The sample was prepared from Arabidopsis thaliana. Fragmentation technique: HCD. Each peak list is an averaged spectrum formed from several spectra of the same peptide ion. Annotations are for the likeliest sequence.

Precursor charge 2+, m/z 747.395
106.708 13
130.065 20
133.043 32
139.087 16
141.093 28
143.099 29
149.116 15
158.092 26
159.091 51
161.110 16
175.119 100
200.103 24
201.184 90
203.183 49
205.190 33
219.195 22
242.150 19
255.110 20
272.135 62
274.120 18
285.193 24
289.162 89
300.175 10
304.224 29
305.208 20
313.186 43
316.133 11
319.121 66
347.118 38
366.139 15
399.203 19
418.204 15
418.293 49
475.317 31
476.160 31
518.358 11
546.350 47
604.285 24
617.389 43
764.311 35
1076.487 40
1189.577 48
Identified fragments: 133.043 -> immonium C(cam); 158.092 -> y1-NH3; 159.091 -> immonium W; 175.119 -> y1; 200.103 -> GAA internal; 272.135 -> y2-NH3; 274.120 -> IC[Carbamidomethyl] internal; 289.162 -> y2; 305.208 -> intact tag; 313.186 -> GAAI internal; 316.133 -> WE internal; 319.121 -> C[Carbamidomethyl]W-CO internal; 347.118 -> C[Carbamidomethyl]W internal; 418.204 -> y3; 418.293 -> b1; 475.317 -> b2; 476.160 -> C[Carbamidomethyl]WE internal; 518.358 -> a3; 546.350 -> b3; 604.285 -> y4; 617.389 -> b4; 764.311 -> y5; 1076.487 -> y9
Best hit: [iTRAQ8plex]-LGAAIC[Carbamidomethyl]WENR
Probability correct: 80%
Competing matches: [iTRAQ8plex]-IGAAIC[Carbamidomethyl]WENR 15%
I/L variants: identical fragment masses.